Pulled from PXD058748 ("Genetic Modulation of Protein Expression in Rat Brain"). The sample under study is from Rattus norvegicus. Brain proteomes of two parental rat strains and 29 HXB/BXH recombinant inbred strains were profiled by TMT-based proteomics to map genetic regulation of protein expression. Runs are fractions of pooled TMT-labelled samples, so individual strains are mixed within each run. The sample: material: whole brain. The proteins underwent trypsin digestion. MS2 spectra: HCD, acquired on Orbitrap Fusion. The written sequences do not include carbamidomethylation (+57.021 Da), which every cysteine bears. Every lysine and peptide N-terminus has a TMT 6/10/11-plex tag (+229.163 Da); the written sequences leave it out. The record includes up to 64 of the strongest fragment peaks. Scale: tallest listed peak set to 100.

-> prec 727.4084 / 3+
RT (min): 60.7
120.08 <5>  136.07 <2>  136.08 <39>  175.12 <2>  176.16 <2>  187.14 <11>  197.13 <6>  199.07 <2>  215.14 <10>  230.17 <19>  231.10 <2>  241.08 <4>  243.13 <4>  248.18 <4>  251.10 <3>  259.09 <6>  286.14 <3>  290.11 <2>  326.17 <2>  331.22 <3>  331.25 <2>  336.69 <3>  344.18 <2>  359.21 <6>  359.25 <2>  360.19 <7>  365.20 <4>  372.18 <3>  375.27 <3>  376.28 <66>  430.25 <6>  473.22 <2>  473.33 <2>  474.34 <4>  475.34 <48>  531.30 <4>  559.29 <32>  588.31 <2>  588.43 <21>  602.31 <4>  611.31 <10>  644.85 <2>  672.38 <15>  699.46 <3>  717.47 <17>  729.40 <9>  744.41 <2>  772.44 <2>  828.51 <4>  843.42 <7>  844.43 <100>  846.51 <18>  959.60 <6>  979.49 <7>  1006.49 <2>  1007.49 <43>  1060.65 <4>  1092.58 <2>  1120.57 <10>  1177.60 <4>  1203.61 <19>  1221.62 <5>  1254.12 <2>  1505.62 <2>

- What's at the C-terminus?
  K = lysine.

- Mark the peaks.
  136.08  imm Y
187.14  int(LT-CO)
197.13  int(LT-H2O)
215.14  int(LT)
230.17  whole tag
231.10  int(EE-CO)
241.08  int(EE-H2O)
243.13  int(EI)
259.09  int(EE)
286.14  int(IGD)
326.17  int(TIE-H2O)
331.22  a1
344.18  int(TIE)
359.21  b1
359.25  y1-NH3
372.18  int(IEE)
376.28  y1
430.25  b2
473.22  int(TIEE)
475.34  y2
531.30  a3
559.29  b3
588.43  y3
672.38  b4
699.46  y4-H2O
717.47  y4
729.40  b5
828.51  y5-H2O
844.43  b6
846.51  y5
959.60  y6
979.49  a7
1007.49  b7
1060.65  y7
1092.58  a8
1120.57  b8
1203.61  b9-H2O
1221.62  b9

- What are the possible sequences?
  {"EAEIGDYLTIEELVK": 0.99}